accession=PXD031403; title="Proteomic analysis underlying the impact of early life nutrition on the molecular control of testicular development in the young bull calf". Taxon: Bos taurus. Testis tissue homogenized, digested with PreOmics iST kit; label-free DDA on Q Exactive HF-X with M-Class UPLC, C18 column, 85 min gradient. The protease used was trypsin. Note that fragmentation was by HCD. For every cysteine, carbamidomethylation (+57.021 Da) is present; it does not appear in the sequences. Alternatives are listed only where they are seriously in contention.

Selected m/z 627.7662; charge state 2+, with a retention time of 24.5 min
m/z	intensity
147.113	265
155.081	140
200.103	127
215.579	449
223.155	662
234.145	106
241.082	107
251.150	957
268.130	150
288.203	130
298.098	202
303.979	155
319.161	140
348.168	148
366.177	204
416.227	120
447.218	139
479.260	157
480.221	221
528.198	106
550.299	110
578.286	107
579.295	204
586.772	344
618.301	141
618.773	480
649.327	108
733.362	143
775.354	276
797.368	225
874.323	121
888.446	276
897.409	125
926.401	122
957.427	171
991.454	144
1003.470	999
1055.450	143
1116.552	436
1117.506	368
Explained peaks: y1 +K 147.113, y2 +S 234.145, y8 957.427, b2 +HC 298.098, b7 874.323, p-H2O^2+ 618.773
Peptide: HCTMSQEFSK
Reliability: probable, 90%
PTMs: only the fixed ones
Elemental formula: C51H79N15O18S2
Calculated monoisotopic mass: 1253.5169 Da
Precursor mass error: +0.8 ppm
Bond coverage: 4 of 9
Protein match: E3 ubiquitin-protein ligase BRE1A (RNF20, A2VDP1)
Location: 243-252
Taxon: Bos taurus
Neutral mass: 1253.518 Da
Residues whose order the peaks leave open: H1-C2, T3-E7
Further peaks fit a co-eluting peptide: HLDIAQEQGDK, charge 2, m/z 627.31; its peaks: b2 251.150, y3 319.161, b3 366.177, y4 447.218, b4 479.260, b5 550.299, y7 775.354, y8 888.446, y9 1003.470, y10 1116.552